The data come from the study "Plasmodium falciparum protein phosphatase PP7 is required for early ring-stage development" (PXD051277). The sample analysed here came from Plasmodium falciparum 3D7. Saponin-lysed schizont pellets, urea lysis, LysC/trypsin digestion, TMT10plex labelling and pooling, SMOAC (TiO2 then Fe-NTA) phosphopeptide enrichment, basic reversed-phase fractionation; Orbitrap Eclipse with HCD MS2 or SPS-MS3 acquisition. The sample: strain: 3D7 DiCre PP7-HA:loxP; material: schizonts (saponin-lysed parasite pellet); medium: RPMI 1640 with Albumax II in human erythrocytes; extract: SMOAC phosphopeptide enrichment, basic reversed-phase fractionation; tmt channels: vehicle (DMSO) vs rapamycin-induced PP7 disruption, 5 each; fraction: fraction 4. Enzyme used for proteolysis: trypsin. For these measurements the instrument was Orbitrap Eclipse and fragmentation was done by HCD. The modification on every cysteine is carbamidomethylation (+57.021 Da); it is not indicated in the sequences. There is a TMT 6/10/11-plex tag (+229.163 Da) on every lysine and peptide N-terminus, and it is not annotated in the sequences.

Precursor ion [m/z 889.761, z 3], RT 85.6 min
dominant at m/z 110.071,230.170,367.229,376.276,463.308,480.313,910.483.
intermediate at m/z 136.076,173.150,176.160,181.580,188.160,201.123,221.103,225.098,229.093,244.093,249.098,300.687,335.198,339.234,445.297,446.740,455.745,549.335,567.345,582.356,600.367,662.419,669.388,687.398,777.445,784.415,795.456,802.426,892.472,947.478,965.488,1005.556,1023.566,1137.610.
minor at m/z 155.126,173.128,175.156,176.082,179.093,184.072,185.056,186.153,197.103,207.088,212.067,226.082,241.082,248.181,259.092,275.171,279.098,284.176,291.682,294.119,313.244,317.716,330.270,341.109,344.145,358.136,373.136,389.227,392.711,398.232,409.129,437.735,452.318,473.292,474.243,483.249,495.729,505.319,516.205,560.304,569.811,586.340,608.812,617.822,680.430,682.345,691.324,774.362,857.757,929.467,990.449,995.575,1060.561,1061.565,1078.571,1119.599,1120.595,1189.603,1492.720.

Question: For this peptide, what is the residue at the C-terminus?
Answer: The residue is lysine (K).

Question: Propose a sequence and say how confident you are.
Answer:
- HISLDDINNEEIYDS(+79.97)HSK | high

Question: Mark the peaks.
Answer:
m/z 110.071: imm(H)
m/z 136.076: imm(Y)
m/z 173.128: internal IS-CO
m/z 197.103: internal HS-CO
m/z 201.123: internal IS
m/z 207.088: internal HS-H2O
m/z 225.098: internal HS
m/z 226.082: internal NE-H2O
m/z 229.093: internal NN
m/z 230.170: whole tag
m/z 241.082: internal EE-H2O
m/z 244.093: internal NE
m/z 259.092: internal EE
m/z 275.171: b3-H2O++
m/z 279.098: internal YD
m/z 284.176: b3++
m/z 291.682: y3-H2O++
m/z 300.687: y3++
m/z 335.198: y4-H3PO4++
m/z 339.234: a1+
m/z 344.145: internal LDD
m/z 358.136: internal NNE
m/z 367.229: b1+
m/z 373.136: internal NEE
m/z 376.276: y1+
m/z 389.227: b5-H2O++
m/z 392.711: y5-H3PO4++
m/z 398.232: b5++
m/z 445.297: y2-H2O+
m/z 446.740: b6-H2O++
m/z 452.318: a2+
m/z 455.745: b6++
m/z 463.308: y2+
m/z 474.243: y6-H3PO4++
m/z 480.313: b2+
m/z 549.335: b3-H2O+
m/z 560.304: b8-H2O++
m/z 567.345: b3+
m/z 582.356: y3-H2O+
m/z 600.367: y3+
m/z 617.822: b9-NH3++
m/z 662.419: b4-H2O+
m/z 669.388: y4-H3PO4+
m/z 680.430: b4+
m/z 682.345: b10-NH3++
m/z 777.445: b5-H2O+
m/z 784.415: y5-H3PO4+
m/z 795.456: b5+
m/z 892.472: b6-H2O+
m/z 910.483: b6+
m/z 947.478: y6-H3PO4+
m/z 995.575: a7+
m/z 1005.556: b7-H2O+
m/z 1023.566: b7+
m/z 1060.561: y7-H3PO4+
m/z 1061.565: y7-H3PO4+ isotope
m/z 1119.599: b8-H2O+
m/z 1137.610: b8+
m/z 1189.603: y8-H3PO4+
m/z 1492.720: b11-NH3+

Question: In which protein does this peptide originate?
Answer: Uncharacterized protein (PF3D7_1312800, Q8IEJ4), residues 1553 to 1570.

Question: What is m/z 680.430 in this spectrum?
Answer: m/z 680.430 is labelled b4+, which refers to the first 4 residues (HISL), charge 1+.

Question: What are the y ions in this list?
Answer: y1, y2 and y3.

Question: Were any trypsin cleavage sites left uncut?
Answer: No.